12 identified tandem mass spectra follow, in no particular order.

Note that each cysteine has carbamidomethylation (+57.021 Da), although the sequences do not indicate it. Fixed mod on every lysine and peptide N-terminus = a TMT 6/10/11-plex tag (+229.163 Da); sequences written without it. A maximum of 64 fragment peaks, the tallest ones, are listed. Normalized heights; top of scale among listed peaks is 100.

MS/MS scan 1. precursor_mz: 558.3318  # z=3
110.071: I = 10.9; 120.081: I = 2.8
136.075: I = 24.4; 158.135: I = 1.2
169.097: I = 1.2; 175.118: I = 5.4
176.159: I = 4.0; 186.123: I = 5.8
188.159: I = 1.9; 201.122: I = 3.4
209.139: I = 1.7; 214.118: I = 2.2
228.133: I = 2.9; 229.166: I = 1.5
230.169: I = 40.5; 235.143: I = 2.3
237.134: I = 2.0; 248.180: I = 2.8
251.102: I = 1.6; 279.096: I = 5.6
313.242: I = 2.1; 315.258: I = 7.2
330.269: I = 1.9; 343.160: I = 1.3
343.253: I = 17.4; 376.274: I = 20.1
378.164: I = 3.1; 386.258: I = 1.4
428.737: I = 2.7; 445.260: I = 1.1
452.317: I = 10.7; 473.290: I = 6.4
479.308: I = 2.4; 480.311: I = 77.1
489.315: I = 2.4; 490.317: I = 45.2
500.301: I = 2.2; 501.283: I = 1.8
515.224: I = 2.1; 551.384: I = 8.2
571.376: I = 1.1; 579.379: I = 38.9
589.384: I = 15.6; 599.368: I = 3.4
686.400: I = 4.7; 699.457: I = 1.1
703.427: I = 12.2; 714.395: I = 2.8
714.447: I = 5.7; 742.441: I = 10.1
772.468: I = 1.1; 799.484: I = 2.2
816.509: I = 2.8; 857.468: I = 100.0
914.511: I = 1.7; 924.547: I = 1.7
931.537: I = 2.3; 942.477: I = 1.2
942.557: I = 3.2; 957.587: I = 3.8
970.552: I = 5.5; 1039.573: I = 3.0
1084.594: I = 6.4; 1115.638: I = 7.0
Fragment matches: 376.274 = y1 +K, 490.317 = y2 +N, 589.384 = y3 +V, 703.427 = y4 +N, 816.509 = y5 +L, 931.537 = y6 +D, 343.253 = b1 +I, 480.311 = b2 +H, 579.379 = b3 +V, 742.441 = b4 +Y, 857.468 = b5 +D, 970.552 = b6 +L, 1084.594 = b7 +N, 473.290 = y2-NH3, 571.376 = y3-H2O, 686.400 = y4-NH3, 799.484 = y5-NH3, 914.511 = y6-NH3, 315.258 = a1, 452.317 = a2, 551.384 = a3, 714.447 = a4, 942.557 = a6, 186.123 = int NV-CO, 209.139 = int HV-CO, 214.118 = int NV, 228.133 = int LN, 237.134 = int HV, 251.102 = int YD-CO, 279.096 = int YD, 343.160 = int DLN, 378.164 = int VYD, 515.224 = int HVYD, 110.071 = immonium H, 136.075 = immonium Y, 230.169 = intact tag
Peptide candidates:
  IHVYDLNVNK, probability 99%
Intensity explained: 88%
Backbone bonds with an ion: 9 of 9
Stretches of unproven order: none

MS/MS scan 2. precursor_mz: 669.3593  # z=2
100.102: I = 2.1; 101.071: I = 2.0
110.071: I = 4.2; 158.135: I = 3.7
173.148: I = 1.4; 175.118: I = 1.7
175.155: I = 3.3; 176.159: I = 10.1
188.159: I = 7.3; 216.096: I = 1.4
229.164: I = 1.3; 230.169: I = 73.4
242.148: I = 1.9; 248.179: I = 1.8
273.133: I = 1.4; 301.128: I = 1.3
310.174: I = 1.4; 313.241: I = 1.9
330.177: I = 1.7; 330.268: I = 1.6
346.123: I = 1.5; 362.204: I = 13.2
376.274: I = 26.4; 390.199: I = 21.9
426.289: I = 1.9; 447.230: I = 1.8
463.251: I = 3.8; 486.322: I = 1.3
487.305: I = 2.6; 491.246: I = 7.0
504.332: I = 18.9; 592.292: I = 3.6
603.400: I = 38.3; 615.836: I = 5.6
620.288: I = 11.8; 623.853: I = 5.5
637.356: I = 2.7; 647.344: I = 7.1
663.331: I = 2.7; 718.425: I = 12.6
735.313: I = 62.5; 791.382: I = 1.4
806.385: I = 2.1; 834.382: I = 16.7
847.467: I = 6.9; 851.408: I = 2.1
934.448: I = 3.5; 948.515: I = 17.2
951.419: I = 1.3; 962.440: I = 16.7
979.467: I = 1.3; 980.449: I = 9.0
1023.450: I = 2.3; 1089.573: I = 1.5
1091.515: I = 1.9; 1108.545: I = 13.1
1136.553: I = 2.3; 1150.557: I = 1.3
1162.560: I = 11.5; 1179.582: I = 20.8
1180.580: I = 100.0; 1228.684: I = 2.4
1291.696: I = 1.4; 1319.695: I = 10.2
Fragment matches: 376.274 = y1 +K, 504.332 = y2 +Q, 603.400 = y3 +V, 718.425 = y4 +D, 847.467 = y5 +E, 948.515 = y6 +T, 390.199 = b1 +C, 491.246 = b2 +T, 620.288 = b3 +E, 735.313 = b4 +D, 834.382 = b5 +V, 962.440 = b6 +Q, 486.322 = y2-H2O, 487.305 = y2-NH3, 362.204 = a1, 463.251 = a2, 592.292 = a3, 806.385 = a5, 934.448 = a6, 346.123 = int TED, 101.071 = immonium Q, 230.169 = intact tag
Peptide candidates:
  CTEDVQK, probability 99%
Intensity explained: 58%
Backbone bonds with an ion: 6 of 6
Stretches of unproven order: none

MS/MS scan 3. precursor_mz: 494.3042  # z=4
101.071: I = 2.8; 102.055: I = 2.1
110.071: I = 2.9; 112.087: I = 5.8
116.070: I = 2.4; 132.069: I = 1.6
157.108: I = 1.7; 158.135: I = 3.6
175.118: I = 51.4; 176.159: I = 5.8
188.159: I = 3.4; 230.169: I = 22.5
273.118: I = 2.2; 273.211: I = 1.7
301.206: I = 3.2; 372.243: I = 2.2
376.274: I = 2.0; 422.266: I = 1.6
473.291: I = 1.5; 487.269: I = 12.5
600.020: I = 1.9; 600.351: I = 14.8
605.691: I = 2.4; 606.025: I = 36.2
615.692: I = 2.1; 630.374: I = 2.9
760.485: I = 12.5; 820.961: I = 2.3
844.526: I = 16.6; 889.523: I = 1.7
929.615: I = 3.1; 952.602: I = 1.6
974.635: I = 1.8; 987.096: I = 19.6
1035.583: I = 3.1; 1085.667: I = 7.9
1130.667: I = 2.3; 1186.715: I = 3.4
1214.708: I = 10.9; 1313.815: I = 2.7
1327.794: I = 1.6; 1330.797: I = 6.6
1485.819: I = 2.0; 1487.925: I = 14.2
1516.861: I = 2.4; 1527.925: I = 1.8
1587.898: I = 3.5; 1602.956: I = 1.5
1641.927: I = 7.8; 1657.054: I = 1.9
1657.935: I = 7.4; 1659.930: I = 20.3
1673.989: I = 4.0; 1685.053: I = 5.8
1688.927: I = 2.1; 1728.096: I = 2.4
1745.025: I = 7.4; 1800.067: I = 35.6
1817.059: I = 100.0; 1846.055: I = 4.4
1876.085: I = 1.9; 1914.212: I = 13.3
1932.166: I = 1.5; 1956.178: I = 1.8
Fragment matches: 175.118 = y1 +R, 760.485 = y4 +LKD, 889.523 = y5 +E, 1130.667 = y7 +LQ, 1487.925 = y8 +K, 1602.956 = y9 +D, 1673.989 = y10 +A, 301.206 = b1 +A, 372.243 = b2 +A, 487.269 = b3 +D, 844.526 = b4 +K, 1085.667 = b6 +LQ, 1214.708 = b7 +E, 1327.794 = b8 +L, 1685.053 = b9 +K, 1800.067 = b10 +D, 157.108 = y1-H2O, 273.118 = y2-NH3, 630.374 = y3-NH3, 273.211 = a1, 1186.715 = a7, 1657.054 = a9, 101.071 = immonium Q, 102.055 = immonium E, 112.087 = immonium R-NH3, 230.169 = intact tag
Peptide candidates:
  AADKLQELKDR, probability 99%
Intensity explained: 43%
Backbone bonds with an ion: 9 of 10
Stretches of unproven order: L5-Q6

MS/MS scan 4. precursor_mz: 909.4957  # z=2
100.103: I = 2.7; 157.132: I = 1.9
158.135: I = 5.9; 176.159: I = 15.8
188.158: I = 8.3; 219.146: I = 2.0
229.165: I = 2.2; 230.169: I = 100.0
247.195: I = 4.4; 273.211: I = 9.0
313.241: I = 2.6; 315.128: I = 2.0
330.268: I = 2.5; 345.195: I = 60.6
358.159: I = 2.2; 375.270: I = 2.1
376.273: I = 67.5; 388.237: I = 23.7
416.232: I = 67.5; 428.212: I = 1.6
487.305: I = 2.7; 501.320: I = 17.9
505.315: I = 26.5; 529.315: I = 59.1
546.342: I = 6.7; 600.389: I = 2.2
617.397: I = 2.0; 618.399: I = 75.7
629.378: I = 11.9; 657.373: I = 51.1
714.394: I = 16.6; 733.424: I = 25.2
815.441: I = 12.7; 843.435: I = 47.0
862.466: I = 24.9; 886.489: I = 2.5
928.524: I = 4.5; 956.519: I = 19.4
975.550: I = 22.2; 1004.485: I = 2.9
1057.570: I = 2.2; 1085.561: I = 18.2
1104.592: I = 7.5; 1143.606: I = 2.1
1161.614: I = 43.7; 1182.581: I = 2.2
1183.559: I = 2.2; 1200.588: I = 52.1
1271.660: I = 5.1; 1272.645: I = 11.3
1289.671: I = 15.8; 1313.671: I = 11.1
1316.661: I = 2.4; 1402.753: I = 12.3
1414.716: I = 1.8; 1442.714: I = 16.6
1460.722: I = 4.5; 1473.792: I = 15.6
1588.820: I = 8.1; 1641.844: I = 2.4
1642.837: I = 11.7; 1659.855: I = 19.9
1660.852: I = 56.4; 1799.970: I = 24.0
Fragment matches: 376.273 = y1 +K, 505.315 = y2 +E, 618.399 = y3 +L, 733.424 = y4 +D, 862.466 = y5 +E, 975.550 = y6 +I, 1104.592 = y7 +E, 1161.614 = y8 +G, 1289.671 = y9 +Q, 1402.753 = y10 +L, 1473.792 = y11 +A, 345.195 = b1 +D, 416.232 = b2 +A, 529.315 = b3 +L, 657.373 = b4 +Q, 714.394 = b5 +G, 843.435 = b6 +E, 956.519 = b7 +I, 1085.561 = b8 +E, 1200.588 = b9 +D, 1313.671 = b10 +L, 1442.714 = b11 +E, 487.305 = y2-H2O, 600.389 = y3-H2O, 1143.606 = y8-H2O, 1271.660 = y9-H2O, 1272.645 = y9-NH3, 1182.581 = b9-H2O, 1183.559 = b9-NH3, 388.237 = a2, 501.320 = a3, 629.378 = a4, 815.441 = a6, 928.524 = a7, 1057.570 = a8, 1414.716 = a11, 315.128 = int QGE, 358.159 = int IED, 428.212 = int LQGE, 230.169 = intact tag
Peptide candidates:
  DALQGEIEDLEK, probability 99%
Intensity explained: 83%
Backbone bonds with an ion: 11 of 11
Stretches of unproven order: none

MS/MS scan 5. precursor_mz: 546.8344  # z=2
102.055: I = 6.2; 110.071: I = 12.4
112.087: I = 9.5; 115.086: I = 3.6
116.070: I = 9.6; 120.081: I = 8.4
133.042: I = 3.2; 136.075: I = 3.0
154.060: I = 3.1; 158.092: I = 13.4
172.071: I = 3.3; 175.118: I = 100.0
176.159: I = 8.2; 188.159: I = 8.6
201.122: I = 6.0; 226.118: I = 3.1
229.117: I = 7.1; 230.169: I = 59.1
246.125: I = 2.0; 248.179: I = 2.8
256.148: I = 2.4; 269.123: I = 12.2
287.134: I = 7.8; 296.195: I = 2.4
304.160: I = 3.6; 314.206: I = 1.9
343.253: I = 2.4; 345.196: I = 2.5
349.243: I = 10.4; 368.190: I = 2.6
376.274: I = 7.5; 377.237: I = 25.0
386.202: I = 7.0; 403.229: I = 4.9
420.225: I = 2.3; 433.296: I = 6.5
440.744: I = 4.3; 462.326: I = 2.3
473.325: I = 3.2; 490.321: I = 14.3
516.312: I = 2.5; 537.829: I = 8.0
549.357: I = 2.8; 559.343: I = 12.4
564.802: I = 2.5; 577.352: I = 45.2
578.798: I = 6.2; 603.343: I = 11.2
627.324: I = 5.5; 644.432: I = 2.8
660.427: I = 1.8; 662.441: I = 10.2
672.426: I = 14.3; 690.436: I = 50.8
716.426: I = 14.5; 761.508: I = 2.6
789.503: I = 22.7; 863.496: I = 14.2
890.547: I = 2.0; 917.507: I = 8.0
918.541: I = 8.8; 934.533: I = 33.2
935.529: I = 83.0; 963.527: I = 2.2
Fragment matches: 175.118 = y1 +R, 304.160 = y2 +E, 403.229 = y3 +V, 516.312 = y4 +I, 603.343 = y5 +S, 716.426 = y6 +L, 377.237 = b1 +F, 490.321 = b2 +L, 577.352 = b3 +S, 690.436 = b4 +I, 789.503 = b5 +V, 918.541 = b6 +E, 158.092 = y1-NH3, 287.134 = y2-NH3, 386.202 = y3-NH3, 559.343 = b3-H2O, 672.426 = b4-H2O, 349.243 = a1, 462.326 = a2, 549.357 = a3, 662.441 = a4, 761.508 = a5, 890.547 = a6, 537.829 = p-H2O^2, 201.122 = int LS, 229.117 = int VE, 296.195 = int LSI-H2O, 314.206 = int LSI, 102.055 = immonium E, 112.087 = immonium R-NH3, 120.081 = immonium F, 230.169 = intact tag
Peptide candidates:
  FLSIVER, probability 99%
Intensity explained: 65%
Backbone bonds with an ion: 6 of 6
Stretches of unproven order: none

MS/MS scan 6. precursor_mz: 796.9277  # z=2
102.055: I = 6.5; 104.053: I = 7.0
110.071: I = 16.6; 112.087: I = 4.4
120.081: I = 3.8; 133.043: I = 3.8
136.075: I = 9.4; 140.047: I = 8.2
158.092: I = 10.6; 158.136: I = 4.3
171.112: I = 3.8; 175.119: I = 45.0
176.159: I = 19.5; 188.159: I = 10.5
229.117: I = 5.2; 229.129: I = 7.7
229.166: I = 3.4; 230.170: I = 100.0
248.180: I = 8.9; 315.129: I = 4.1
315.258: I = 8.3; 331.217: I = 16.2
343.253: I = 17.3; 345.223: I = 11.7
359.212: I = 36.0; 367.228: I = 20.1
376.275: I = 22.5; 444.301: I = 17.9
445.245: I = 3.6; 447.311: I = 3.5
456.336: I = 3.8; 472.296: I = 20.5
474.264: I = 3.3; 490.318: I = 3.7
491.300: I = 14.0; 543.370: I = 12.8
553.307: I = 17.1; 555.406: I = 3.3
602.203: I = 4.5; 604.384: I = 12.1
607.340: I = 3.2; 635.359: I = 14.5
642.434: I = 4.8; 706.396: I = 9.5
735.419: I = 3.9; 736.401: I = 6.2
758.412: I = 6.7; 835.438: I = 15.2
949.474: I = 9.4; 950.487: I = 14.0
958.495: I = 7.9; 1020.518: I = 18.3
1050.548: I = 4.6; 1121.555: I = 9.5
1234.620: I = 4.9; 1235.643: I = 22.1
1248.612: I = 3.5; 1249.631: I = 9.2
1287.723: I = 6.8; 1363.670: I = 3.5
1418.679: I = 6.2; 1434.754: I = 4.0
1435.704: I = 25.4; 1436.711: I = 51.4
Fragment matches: 175.119 = y1 +R, 345.223 = y3 +VA, 474.264 = y4 +E, 758.412 = y7 +NAV, 958.495 = y9 +AE, 1121.555 = y10 +Y, 359.212 = b1 +E, 472.296 = b2 +L, 635.359 = b3 +Y, 706.396 = b4 +A, 835.438 = b5 +E, 949.474 = b6 +N, 1020.518 = b7 +A, 158.092 = y1-NH3, 229.129 = y2-NH3, 331.217 = a1, 444.301 = a2, 315.129 = int AEN, 102.055 = immonium E, 112.087 = immonium R-NH3, 136.075 = immonium Y, 230.170 = intact tag
Peptide candidates:
  ELYAENAVEVAR, probability 99%
Intensity explained: 48%
Backbone bonds with an ion: 10 of 11
Stretches of unproven order: V10-A11

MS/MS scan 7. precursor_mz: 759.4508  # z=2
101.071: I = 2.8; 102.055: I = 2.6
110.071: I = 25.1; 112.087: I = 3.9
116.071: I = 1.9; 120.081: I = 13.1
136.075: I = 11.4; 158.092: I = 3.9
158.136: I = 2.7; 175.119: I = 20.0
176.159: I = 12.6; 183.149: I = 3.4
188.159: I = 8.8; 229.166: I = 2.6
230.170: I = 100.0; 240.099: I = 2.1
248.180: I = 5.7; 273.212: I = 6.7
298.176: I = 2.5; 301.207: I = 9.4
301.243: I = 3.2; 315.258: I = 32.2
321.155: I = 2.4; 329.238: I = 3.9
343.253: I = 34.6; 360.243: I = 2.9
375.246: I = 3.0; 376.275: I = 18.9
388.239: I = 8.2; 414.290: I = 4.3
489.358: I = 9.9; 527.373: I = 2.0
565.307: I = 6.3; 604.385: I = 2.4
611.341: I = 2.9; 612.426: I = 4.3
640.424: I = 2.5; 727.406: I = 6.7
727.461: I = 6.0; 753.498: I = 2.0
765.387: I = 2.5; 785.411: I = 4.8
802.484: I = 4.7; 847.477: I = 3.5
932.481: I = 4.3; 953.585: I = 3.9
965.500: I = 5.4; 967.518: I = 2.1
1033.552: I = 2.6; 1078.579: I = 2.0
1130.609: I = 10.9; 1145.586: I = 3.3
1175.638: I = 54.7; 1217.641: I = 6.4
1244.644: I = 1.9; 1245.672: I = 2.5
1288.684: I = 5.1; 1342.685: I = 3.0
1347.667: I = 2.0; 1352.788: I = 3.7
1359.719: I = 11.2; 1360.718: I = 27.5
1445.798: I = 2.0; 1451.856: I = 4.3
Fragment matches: 175.119 = y1 +R, 565.307 = y4 +VQY, 765.387 = y6 +AE, 965.500 = y8 +SL, 1078.579 = y9 +L, 1175.638 = y10 +P, 343.253 = b1 +I, 640.424 = b4 +PLS, 753.498 = b5 +L, 953.585 = b7 +AE, 158.092 = y1-NH3, 321.155 = y2-NH3, 315.258 = a1, 612.426 = a4, 298.176 = int PLS, 611.341 = int PLSLAE, 101.071 = immonium Q, 102.055 = immonium E, 112.087 = immonium R-NH3, 136.075 = immonium Y, 230.170 = intact tag
Peptide candidates:
  IPLSLAEVQYR, probability 99%
Intensity explained: 53%
Backbone bonds with an ion: 7 of 10
Stretches of unproven order: A6-E7, V8-Y10

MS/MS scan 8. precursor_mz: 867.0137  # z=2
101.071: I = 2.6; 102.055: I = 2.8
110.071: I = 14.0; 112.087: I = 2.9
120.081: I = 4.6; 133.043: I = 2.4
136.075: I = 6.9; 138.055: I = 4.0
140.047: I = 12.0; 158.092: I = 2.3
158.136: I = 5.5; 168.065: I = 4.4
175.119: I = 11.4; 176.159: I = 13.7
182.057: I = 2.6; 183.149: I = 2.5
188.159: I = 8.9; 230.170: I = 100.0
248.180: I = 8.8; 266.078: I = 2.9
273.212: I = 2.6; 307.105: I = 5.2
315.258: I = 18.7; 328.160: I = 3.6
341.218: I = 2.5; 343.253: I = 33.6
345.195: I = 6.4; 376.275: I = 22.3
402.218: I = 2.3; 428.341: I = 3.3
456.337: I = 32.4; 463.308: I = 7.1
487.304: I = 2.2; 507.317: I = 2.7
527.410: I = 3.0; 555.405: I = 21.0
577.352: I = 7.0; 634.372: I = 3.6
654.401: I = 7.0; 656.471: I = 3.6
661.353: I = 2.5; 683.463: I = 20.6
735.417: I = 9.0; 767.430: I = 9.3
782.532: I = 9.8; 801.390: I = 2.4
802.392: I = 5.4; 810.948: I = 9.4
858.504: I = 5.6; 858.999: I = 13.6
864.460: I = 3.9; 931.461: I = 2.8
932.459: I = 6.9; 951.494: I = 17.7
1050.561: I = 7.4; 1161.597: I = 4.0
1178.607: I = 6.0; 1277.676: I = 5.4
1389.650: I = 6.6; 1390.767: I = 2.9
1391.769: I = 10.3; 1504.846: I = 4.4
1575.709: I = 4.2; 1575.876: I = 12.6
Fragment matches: 376.275 = y1 +K, 463.308 = y2 +S, 577.352 = y3 +N, 735.417 = y5 +GT, 864.460 = y6 +E, 951.494 = y7 +S, 1050.561 = y8 +V, 1277.676 = y10 +VQ, 1390.767 = y11 +L, 343.253 = b1 +L, 456.337 = b2 +L, 555.405 = b3 +V, 683.463 = b4 +Q, 782.532 = b5 +V, 1161.597 = y9-NH3, 315.258 = a1, 428.341 = a2, 527.410 = a3, 858.504 = p-NH3^2, 341.218 = int LVQ, 101.071 = immonium Q, 102.055 = immonium E, 230.170 = intact tag
Peptide candidates:
  LLVQVSEGTNSK, probability 99%
Intensity explained: 58%
Backbone bonds with an ion: 10 of 11
Stretches of unproven order: G8-T9

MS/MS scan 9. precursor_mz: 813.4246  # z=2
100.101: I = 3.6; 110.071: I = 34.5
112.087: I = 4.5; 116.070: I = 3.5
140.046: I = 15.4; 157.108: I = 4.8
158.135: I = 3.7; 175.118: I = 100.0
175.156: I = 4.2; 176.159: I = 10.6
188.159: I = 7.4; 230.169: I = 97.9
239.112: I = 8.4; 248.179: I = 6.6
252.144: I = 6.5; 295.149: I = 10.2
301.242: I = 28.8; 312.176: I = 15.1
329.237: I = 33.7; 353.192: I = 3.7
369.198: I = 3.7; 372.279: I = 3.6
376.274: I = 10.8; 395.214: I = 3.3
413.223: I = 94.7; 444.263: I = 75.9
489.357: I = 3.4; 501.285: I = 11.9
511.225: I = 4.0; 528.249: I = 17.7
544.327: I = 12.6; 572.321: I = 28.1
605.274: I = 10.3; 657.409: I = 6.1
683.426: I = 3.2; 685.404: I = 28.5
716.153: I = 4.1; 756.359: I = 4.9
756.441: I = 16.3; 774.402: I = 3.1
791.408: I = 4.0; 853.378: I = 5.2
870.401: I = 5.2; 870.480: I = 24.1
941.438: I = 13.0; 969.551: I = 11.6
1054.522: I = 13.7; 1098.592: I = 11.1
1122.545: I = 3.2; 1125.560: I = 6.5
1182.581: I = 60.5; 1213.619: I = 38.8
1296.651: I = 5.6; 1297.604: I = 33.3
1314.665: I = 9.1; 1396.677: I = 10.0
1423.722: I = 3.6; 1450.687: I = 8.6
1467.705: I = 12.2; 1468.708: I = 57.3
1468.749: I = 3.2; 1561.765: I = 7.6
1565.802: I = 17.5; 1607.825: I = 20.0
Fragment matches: 175.118 = y1 +R, 312.176 = y2 +H, 413.223 = y3 +T, 528.249 = y4 +D, 756.359 = y6 +VE, 870.401 = y7 +N, 941.438 = y8 +A, 1054.522 = y9 +L, 1125.560 = y10 +A, 1182.581 = y11 +G, 1297.604 = y12 +D, 329.237 = b1 +V, 444.263 = b2 +D, 501.285 = b3 +G, 572.321 = b4 +A, 685.404 = b5 +L, 756.441 = b6 +A, 870.480 = b7 +N, 969.551 = b8 +V, 1098.592 = b9 +E, 1213.619 = b10 +D, 1314.665 = b11 +T, 157.108 = y1-H2O, 295.149 = y2-NH3, 395.214 = y3-H2O, 511.225 = y4-NH3, 853.378 = y7-NH3, 1296.651 = b11-H2O, 301.242 = a1, 544.327 = a4, 657.409 = a5, 239.112 = int TH, 110.071 = immonium H, 112.087 = immonium R-NH3, 230.169 = intact tag
Peptide candidates:
  VDGALANVEDTHR, probability 99%
Intensity explained: 78%
Backbone bonds with an ion: 12 of 12
Stretches of unproven order: none

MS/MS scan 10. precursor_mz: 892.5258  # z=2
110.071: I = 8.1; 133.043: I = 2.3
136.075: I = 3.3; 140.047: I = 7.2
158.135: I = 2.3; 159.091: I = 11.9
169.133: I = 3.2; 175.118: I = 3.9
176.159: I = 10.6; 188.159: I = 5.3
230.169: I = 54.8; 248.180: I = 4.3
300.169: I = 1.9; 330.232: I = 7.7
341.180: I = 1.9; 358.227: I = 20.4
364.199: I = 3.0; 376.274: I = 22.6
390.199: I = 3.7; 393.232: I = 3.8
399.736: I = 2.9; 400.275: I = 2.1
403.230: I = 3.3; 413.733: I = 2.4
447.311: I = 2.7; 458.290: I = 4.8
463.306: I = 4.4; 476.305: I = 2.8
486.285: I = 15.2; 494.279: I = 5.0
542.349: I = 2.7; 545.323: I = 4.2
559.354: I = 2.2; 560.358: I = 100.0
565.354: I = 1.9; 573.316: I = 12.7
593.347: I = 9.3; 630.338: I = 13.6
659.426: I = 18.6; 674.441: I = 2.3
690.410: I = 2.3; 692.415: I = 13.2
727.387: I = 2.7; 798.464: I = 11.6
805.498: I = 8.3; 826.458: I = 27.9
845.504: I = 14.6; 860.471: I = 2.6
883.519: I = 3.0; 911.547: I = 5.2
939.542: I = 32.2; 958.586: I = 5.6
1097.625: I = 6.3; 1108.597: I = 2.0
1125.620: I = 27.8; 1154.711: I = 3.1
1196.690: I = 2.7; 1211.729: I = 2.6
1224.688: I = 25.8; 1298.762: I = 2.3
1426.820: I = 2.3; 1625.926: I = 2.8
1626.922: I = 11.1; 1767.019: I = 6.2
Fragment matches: 376.274 = y1 +K, 463.306 = y2 +S, 560.358 = y3 +P, 659.426 = y4 +V, 845.504 = y5 +W, 958.586 = y6 +I, 1154.711 = y8 +PV, 1211.729 = y9 +G, 1298.762 = y10 +S, 1426.820 = y11 +Q, 358.227 = b1 +Q, 486.285 = b2 +Q, 573.316 = b3 +S, 630.338 = b4 +G, 727.387 = b5 +P, 826.458 = b6 +V, 939.542 = b7 +I, 1125.620 = b8 +W, 1224.688 = b9 +V, 542.349 = y3-H2O, 1108.597 = b8-NH3, 330.232 = a1, 458.290 = a2, 545.323 = a3, 798.464 = a6, 911.547 = a7, 1097.625 = a8, 1196.690 = a9, 883.519 = p-H2O^2, 300.169 = int IW, 341.180 = int SGPV, 692.415 = int PVIWVP, 159.091 = immonium W, 230.169 = intact tag
Peptide candidates:
  QQSGPVIWVPSK, probability 99%
Intensity explained: 79%
Backbone bonds with an ion: 11 of 11
Stretches of unproven order: none

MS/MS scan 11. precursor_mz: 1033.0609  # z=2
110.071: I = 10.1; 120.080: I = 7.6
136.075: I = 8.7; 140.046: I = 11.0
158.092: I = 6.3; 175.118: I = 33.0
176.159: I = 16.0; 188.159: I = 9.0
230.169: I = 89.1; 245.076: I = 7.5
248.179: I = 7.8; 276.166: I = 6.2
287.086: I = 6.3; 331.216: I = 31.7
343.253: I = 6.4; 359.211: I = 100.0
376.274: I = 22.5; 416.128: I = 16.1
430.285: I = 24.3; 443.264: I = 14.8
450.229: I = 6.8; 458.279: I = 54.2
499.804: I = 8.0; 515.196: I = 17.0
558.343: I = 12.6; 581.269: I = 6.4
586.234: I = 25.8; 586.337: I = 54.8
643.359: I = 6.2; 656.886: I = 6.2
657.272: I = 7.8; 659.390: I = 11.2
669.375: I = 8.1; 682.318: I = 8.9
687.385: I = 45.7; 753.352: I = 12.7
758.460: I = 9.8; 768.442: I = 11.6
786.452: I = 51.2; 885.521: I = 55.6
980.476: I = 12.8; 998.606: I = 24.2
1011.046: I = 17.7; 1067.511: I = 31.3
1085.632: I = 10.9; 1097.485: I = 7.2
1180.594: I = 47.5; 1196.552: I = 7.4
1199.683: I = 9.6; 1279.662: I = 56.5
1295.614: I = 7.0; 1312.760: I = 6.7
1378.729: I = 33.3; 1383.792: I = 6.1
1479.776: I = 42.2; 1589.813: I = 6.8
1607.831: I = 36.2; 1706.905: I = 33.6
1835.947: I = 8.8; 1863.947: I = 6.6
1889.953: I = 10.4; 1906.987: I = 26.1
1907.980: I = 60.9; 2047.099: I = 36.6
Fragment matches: 175.118 = y1 +R, 276.166 = y2 +T, 450.229 = y4 +SS, 581.269 = y5 +M, 682.318 = y6 +T, 753.352 = y7 +A, 980.476 = y9 +NI, 1067.511 = y10 +S, 1180.594 = y11 +L, 1279.662 = y12 +V, 1378.729 = y13 +V, 1479.776 = y14 +T, 1607.831 = y15 +Q, 1706.905 = y16 +V, 359.211 = b1 +E, 458.279 = b2 +V, 586.337 = b3 +Q, 687.385 = b4 +T, 786.452 = b5 +V, 885.521 = b6 +V, 998.606 = b7 +L, 1085.632 = b8 +S, 1199.683 = b9 +N, 1312.760 = b10 +I, 1383.792 = b11 +A, 158.092 = y1-NH3, 1589.813 = y15-H2O, 669.375 = b4-H2O, 768.442 = b5-H2O, 331.216 = a1, 430.285 = a2, 558.343 = a3, 659.390 = a4, 758.460 = a5, 230.169 = intact tag
Peptide candidates:
  EVQTVVLSNIATMSSTR, probability 99%
Intensity explained: 71%
Backbone bonds with an ion: 15 of 16
Stretches of unproven order: none

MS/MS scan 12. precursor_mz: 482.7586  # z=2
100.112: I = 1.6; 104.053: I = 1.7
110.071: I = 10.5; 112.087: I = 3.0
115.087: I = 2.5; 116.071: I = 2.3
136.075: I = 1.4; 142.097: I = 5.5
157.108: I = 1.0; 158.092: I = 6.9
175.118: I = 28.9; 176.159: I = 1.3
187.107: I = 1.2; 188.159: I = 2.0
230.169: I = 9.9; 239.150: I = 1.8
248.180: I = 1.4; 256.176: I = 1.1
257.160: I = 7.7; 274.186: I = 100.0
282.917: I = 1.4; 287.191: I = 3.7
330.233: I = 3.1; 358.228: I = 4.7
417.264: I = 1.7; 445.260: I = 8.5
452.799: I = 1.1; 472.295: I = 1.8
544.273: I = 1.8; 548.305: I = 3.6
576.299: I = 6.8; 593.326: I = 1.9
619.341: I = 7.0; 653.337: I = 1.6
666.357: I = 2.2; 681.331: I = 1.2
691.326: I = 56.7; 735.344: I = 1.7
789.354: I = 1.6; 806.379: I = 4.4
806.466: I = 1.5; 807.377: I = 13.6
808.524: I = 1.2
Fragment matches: 175.118 = y1 +R, 274.186 = y2 +V, 287.191 = b1 +G, 358.228 = b2 +A, 445.260 = b3 +S, 576.299 = b4 +M, 691.326 = b5 +D, 157.108 = y1-H2O, 158.092 = y1-NH3, 256.176 = y2-H2O, 257.160 = y2-NH3, 330.233 = a2, 417.264 = a3, 548.305 = a4, 104.053 = immonium M, 112.087 = immonium R-NH3, 230.169 = intact tag
Peptide candidates:
  GASMDVR, probability 99%
Intensity explained: 77%
Backbone bonds with an ion: 6 of 6
Stretches of unproven order: none

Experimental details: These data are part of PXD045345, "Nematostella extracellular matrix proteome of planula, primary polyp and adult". This one is from Nematostella vectensis. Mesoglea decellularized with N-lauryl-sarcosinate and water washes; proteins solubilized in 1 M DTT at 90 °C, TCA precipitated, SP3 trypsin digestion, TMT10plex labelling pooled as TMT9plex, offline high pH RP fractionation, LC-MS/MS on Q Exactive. Peptides were generated by digestion with trypsin. Instrument = Q Exactive.